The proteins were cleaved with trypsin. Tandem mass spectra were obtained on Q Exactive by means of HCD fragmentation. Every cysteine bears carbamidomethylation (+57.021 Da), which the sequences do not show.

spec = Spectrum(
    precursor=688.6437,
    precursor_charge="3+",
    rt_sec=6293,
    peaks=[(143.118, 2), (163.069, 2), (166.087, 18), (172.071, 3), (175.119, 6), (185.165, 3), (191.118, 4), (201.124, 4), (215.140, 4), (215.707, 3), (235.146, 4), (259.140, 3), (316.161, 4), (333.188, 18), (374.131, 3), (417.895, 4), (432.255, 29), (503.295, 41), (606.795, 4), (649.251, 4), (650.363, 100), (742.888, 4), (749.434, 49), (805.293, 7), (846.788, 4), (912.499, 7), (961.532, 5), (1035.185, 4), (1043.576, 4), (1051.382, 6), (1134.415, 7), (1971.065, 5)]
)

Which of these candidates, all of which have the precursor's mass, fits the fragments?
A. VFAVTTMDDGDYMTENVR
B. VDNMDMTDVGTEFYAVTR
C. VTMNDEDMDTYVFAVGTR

Answer: C

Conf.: very strong
Assigned peaks: 175.12 y1, 201.12 b2, 259.14 y2-NH3, 316.16 y3-NH3, 333.19 y3, 432.26 y4, 503.30 y5, 650.36 y6, 749.43 y7, 805.29 b7, 912.50 y8, 1051.38 b9, 1134.42 b10-H2O